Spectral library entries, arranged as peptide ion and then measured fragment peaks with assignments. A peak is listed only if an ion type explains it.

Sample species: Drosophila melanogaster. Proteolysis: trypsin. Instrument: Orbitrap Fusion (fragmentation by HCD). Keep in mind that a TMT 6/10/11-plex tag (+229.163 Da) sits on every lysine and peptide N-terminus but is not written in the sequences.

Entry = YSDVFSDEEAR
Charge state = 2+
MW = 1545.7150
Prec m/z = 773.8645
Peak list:
(1301.571,0.12) [b9] | (1172.529,0.18) [b8] | (1154.494,0.27) [y10] | (1067.462,0.09) [y9] |
(1043.486,0.48) [b7] | (1025.477,0.05) [b7-H2O] | (952.435,0.58) [y8] | (928.460,0.11) [b6] |
(853.367,0.15) [y7] | (841.428,0.26) [b5] | (813.433,0.06) [a5] | (764.858,0.08) [precursor-H2O^2] |
(706.299,0.10) [y6] | (694.360,0.57) [b4] | (619.267,0.06) [y5] | (595.291,1.00) [b3] |
(504.240,0.75) [y4] | (486.230,0.06) [y4-H2O] | (480.264,0.11) [b2] | (393.233,0.26) [b1] |
(375.198,0.21) [y3] | (365.238,0.21) [a1] | (332.108,0.05) [internal-SDE] | (246.156,0.75) [y2] |
(245.076,0.05) [internal-DE] | (230.170,0.79) [tag ion] | (229.129,0.15) [y2-NH3] | (175.119,0.47) [y1] |
(158.092,0.17) [y1-NH3] | (120.081,0.15) [immonium F]
//
Confidence in the match: near certain